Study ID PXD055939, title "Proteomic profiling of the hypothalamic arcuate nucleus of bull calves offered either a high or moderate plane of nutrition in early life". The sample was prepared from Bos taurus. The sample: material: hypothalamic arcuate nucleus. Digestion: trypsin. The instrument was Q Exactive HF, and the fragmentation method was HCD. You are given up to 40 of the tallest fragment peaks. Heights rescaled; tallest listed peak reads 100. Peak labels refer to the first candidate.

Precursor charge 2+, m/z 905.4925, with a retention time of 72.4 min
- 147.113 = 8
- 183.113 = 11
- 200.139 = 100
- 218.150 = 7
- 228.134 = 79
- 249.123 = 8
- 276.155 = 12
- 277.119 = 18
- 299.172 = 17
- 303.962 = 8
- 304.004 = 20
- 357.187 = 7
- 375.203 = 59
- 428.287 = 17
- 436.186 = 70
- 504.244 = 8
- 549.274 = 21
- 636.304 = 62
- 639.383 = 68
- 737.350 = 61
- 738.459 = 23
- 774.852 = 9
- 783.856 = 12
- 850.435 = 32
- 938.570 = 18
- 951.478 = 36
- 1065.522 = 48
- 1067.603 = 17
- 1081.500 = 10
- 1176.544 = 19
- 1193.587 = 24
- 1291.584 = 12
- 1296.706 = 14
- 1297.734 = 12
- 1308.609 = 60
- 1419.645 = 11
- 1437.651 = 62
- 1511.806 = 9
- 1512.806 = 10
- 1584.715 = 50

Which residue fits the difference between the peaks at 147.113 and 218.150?
The gap is 71.037, which matches alanine (A), residue mass 71.037.

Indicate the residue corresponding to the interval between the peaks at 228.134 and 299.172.
The match is alanine (A): gap 71.038, residue mass 71.037.

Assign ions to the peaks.
147.11 [y1+] | 218.15 [y2+] | 428.29 [y4+] | 639.38 [y6+] | 938.57 [y9+] | 1067.60 [y10+] | 1296.71 [y12+] | 1511.81 [y14+] | 228.13 [b2+] | 299.17 [b3+] | 200.14 [a2+] | 1512.81 [y14+ isotope]

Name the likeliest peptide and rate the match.
NLASQTQESIVPNPLAK
Confidence in the match: 99%
Likely interfering peptide: NLFEDQNTLTSIC[+57.0215]EK/2 at m/z 906.43, with 276.16 [y2+] | 375.20 [b3+] | 436.19 [y3+] | 504.24 [b4+] | 549.27 [y4+] | 636.30 [y5+] | 737.35 [y6+] | 850.44 [y7+] | 951.48 [y8+] | 1065.52 [y9+] | 1193.59 [y10+] | 1308.61 [y11+] | 1437.65 [y12+] | 1584.72 [y13+]